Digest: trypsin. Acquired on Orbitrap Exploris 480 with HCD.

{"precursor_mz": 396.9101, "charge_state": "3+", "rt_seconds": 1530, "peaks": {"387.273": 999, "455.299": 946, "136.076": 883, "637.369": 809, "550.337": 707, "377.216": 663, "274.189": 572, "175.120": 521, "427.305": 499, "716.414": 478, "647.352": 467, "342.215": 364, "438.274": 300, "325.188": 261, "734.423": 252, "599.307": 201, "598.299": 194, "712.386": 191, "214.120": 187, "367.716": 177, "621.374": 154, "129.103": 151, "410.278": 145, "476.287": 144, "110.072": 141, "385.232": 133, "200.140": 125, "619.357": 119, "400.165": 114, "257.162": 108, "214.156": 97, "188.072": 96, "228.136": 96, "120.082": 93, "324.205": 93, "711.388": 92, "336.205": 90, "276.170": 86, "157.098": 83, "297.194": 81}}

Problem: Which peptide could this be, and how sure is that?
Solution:
- KVNIPSYLVR (prob. 0.99)

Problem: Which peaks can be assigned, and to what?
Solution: 136.076 (imm Y), 175.120 (y1), 200.140 (int(NI-CO)), 214.120 (int(VN)), 228.136 (int(NI)), 257.162 (y2-NH3), 274.189 (y2), 324.205 (b3-H2O), 325.188 (b3-NH3), 342.215 (b3), 367.716 (y6 2+), 387.273 (y3), 427.305 (a4), 438.274 (b4-NH3), 455.299 (b4), 550.337 (y4), 619.357 (y5-H2O), 621.374 (b6-H2O), 637.369 (y5), 716.414 (y6-H2O), 734.423 (y6)
Looks chimeric with: VVHFDLVTTR, charge 3, m/z 396.23; its peaks: 276.170 (y2), 336.205 (b3), 377.216 (y3), 476.287 (y4), 598.299 (b5), 711.388 (b6)